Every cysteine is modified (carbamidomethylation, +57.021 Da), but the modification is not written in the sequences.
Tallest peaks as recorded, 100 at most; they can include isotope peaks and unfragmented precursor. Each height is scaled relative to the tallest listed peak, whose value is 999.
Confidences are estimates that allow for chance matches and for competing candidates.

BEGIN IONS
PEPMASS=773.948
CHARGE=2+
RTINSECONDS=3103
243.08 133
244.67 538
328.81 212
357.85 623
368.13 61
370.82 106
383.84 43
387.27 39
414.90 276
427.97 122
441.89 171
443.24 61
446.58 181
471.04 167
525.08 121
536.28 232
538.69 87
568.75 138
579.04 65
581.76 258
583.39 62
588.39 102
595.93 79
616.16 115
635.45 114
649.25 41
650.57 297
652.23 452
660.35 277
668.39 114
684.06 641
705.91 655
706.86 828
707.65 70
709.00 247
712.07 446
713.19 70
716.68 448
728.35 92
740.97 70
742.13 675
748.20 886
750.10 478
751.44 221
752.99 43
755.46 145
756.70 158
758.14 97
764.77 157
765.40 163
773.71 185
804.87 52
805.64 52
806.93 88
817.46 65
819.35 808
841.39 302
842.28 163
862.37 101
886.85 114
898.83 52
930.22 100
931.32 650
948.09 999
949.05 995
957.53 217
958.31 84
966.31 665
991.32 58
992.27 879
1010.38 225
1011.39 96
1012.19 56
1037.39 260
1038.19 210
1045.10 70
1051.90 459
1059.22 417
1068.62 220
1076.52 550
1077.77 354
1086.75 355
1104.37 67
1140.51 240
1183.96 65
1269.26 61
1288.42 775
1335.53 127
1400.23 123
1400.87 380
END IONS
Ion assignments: 243.08 y_2-NH3, 357.85 b_3, 443.24 a_4, 471.04 b_4, 536.28 y_4, 538.69 y_9^2+, 649.25 y_5, 652.23 y_11^2+, 716.68 y_12^2+, 728.35 b_6, 764.77 p-H2O^2+, 819.35 y_7, 841.39 b_7, 842.28 b_7 M+1, 1076.52 y_9, 1140.51 b_10-H2O, 1400.87 b_12
Potential peptides: {"DELLKELGIFELK": "confident, 99%"}
Calculated mass: 1545.8654 Da | Share of listed intensity explained: 21% | Cleavages seen: 9 of 12 | Source protein: Putative hemin import ATP-binding protein HrtA (C8U37_1077, A0A2T5ILH9) | Protein's organism: Trichococcus patagoniensis

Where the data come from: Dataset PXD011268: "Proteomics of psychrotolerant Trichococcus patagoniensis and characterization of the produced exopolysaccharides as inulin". Origin (species): Trichococcus patagoniensis. Conditions of this sample: strain: DSM 18806T; material: cells; treatment: growth at 0 °C; extract: French press lysate, in-gel tryptic digest; fraction: gel slice d. Cleavage enzyme: trypsin. Instrument: LTQ Orbitrap, CID. Fragments were measured at unit resolution, so match them within 0.5 m/z.